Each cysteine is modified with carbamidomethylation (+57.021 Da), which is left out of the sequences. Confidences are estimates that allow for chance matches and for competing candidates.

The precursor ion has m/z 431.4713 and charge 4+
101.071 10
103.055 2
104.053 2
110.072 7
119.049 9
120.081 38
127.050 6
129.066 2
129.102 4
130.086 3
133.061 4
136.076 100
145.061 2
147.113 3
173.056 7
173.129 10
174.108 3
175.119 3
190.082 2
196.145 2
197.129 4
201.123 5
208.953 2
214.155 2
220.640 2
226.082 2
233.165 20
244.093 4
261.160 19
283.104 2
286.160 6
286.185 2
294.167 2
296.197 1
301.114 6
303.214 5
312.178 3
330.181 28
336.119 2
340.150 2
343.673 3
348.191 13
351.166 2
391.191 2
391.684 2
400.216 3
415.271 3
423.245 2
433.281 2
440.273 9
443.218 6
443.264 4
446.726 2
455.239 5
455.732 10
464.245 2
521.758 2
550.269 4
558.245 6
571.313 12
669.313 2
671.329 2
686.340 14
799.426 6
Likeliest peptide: FLSLYGDQLDMHRK
Conf.: high, 99%
PTMs: none; Calculated monoisotopic mass: 1721.8559 Da; Precursor mass error: +0.1 ppm; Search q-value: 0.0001; Protein match: Isochorismatase domain-containing protein 1 (Isoc1, Q91V64); Residues: 53-66; Taxon: Mus musculus; Measured neutral mass: 1721.856 Da; Order not shown by the fragments: F1-L2, L4-Y5
Explained peaks:
mz,ion
136.076,imm. Y
120.081,imm. F
330.181,b3-18
233.165,a2
261.160,b2
686.340,y5
348.191,b3
571.313,y4
101.071,imm. Q
173.129,internal LS-28
455.732,y7-17^2
440.273,y3
110.072,imm. H
173.056,internal GD
286.160,y4^2
799.426,y6
301.114,internal GDQ
201.123,internal LS
455.239,y7-18^2
303.214,y2
443.264,b4-18
550.269,y9^2
129.102,y1-18
244.093,internal DQ
147.113,y1
400.216,y6^2
343.673,y5^2
130.086,y1-17
104.053,imm. M
145.061,internal GD-28
423.245,y3-17
464.245,y7^2
220.640,y3^2
286.185,y2-17
294.167,internal HR
521.758,y8^2
336.119,internal YGD
669.313,y5-17

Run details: The origin of the sample is Mus musculus. Conditions of this sample: fraction: SAX fraction pH 3. Enzyme used for proteolysis: trypsin. Fragmentation used: HCD.